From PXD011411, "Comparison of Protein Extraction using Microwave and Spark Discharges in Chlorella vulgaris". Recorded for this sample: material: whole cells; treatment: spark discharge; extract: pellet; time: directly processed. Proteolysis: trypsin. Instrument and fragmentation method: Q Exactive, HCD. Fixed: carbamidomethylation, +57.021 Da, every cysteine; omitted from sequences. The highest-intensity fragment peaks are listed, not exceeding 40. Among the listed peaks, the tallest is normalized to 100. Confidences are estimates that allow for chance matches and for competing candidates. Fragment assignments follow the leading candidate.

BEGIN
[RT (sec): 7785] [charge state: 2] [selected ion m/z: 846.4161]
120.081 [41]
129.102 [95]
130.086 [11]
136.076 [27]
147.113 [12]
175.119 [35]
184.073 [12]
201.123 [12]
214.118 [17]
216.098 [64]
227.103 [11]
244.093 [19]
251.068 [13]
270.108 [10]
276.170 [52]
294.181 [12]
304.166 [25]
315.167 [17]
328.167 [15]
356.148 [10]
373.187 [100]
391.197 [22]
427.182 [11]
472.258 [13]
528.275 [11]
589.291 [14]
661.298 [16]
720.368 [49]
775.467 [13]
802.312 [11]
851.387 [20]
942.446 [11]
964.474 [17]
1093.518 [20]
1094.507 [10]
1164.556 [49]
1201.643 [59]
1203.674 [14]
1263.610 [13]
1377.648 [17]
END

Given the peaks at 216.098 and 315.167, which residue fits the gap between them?
Taking the difference yields 99.069, in agreement with valine (V), residue mass 99.068.

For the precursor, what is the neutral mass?
Multiplying (m/z − 1.00728) by 2 gives a neutral mass of 1690.818 Da.

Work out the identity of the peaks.
175.119: y1 +R
589.291: y5
851.387: y7 +FD
964.474: y8 +L
1093.518: y9 +E
1164.556: y10 +A
1263.610: y11 +V
1377.648: y12 +N
216.098: b2 +TN
315.167: b3 +V
528.275: b5 +NV
120.081: immonium F

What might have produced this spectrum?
{"TNVNVAELFDEVADR": 0.99}

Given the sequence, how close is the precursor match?
The calculated m/z is 846.4154, so the error is +0.8 ppm.

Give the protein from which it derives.
Uncharacterized protein (D9Q98_004506, A0A9D4TR31), residues 154 to 168.

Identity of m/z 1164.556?
The peak at m/z 1164.556 is the ion y10, which here means the last 10 residues (AELFDEVADR), charge 1+.